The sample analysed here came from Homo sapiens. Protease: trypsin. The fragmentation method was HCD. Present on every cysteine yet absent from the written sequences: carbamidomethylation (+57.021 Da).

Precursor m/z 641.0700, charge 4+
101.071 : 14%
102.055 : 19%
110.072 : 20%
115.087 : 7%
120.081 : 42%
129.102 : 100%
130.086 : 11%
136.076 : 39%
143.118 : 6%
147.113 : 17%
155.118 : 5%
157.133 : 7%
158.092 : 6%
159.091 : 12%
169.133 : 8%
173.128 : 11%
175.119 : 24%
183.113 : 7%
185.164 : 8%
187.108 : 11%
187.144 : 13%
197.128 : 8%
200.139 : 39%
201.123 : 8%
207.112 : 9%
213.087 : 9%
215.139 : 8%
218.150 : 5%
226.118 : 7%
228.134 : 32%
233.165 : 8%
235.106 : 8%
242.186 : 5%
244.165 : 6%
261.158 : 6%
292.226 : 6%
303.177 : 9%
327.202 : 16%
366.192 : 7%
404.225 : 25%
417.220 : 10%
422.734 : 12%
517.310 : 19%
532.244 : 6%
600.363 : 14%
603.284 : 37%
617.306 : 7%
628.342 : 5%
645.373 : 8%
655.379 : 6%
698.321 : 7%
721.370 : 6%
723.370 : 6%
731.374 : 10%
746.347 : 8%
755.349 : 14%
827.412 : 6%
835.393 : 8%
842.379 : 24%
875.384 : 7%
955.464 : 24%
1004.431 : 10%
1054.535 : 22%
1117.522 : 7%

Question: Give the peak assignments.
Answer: 175.119 = y1, 303.177 = y2, 417.220 = y3, 532.244 = y4, 603.284 = y5, 731.374 = y6, 366.192 = y6 2+, 422.734 = y7 2+, 617.306 = b5, 746.347 = b6, 875.384 = b7, 1004.431 = b8, 1117.522 = b9, 158.092 = y1-NH3, 101.071 = imm Q, 102.055 = imm E

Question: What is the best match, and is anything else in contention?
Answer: RISEMEEELKM[Oxidation]LPDLKADNQR (90%)

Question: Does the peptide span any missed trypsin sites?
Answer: 3 left uncut: after R1, K10 and K16.

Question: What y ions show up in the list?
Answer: y1, y2, y3, y4, y5, y6 and y7.

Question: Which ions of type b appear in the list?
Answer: b5, b6, b7, b8 and b9.

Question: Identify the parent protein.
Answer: Protein phosphatase 1 regulatory subunit 12A (PPP1R12A, O14974), residues 993 to 1013.